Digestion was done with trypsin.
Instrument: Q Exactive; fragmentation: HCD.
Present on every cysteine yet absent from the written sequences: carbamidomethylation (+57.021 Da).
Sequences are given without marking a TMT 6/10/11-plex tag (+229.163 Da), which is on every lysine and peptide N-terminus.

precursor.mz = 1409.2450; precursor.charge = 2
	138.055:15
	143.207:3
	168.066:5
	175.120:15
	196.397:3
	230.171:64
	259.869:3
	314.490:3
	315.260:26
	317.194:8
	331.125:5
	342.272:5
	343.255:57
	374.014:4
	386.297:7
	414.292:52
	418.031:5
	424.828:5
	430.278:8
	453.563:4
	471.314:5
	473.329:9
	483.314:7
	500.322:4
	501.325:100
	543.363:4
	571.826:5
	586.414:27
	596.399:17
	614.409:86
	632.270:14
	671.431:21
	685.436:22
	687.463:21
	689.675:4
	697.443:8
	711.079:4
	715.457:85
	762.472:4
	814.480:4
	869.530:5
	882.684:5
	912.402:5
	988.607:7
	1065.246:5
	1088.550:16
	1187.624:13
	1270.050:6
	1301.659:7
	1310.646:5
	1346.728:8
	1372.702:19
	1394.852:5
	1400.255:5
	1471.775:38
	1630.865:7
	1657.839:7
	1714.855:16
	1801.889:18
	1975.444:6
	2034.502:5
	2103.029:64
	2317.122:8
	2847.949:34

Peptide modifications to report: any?
Nope.

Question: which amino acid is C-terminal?
Arginine, symbol R.

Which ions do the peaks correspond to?
175.120: y1 | 230.171: cleaved tag | 315.260: a1 | 317.194: y3 | 331.125: internal-SGAD | 343.255: b1 | 386.297: a2 | 414.292: b2 | 430.278: y4 | 473.329: a3 | 483.314: b3-H2O | 501.325: b3 | 543.363: y5 | 586.414: a4 | 596.399: b4-H2O | 614.409: b4 | 685.436: y7 | 687.463: a5 | 697.443: b5-H2O | 715.457: b5 | 814.480: y8 | 869.530: b7 | 1088.550: y10 | 1187.624: y11 | 1301.659: y12 | 1346.728: b12 | 1372.702: y13 | 1471.775: y14 | 1630.865: b15 | 1657.839: y16 | 1714.855: y17 | 1801.889: y18 | 2103.029: y21

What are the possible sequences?
LASLTPGFSGADVANVCNEAALIAAR - almost certain, 99%